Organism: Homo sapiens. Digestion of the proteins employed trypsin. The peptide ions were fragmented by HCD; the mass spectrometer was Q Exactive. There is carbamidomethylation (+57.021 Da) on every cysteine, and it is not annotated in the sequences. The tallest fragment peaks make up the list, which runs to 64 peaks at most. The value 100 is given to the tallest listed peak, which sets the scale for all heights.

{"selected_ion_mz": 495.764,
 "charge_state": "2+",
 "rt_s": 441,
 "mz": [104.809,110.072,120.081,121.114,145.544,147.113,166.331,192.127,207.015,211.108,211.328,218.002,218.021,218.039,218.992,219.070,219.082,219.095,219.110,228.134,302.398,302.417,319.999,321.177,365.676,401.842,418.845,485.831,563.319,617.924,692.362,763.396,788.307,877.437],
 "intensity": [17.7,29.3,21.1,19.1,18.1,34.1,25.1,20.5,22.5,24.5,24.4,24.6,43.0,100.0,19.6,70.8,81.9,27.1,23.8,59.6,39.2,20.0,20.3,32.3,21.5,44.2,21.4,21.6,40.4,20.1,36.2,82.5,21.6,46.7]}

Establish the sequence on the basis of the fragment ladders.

The neutral mass is 989.513 Da for the 2+ precursor at m/z 495.764.

The y ions, taken from the C-terminus, build up from water plus a proton (19.018):
y1 147.113: +128.095 = K
y3 321.177: +174.064 = perhaps S + S
y(n) 563.319: +242.142 = a gap consistent with E + L/I, or K + N
y(n) 692.362: +129.043 = E
y(n) 763.396: +71.034 = A
y(n) 877.437: +114.041 = N
Last y ion to whole peptide (MH+): 113.08 = L/I

From these steps alone: LNAE[gap 242.142][gap 174.064]K. L = Leu or Ile.

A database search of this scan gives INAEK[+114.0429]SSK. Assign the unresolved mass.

K[+114.0429] accounts for the 242.142 gap (calc. 242.138).
SS accounts for the 174.064 gap (calc. 174.064).
Calculated mass 989.514 Da; observed 989.513 Da.

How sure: 0.99
Assignments: y1 = 147.113 | y3 = 321.177 | y4 = 563.319 | y5 = 692.362 | y6 = 763.396 | y7 = 877.437 | b2 = 228.134 | b2-NH3 = 211.108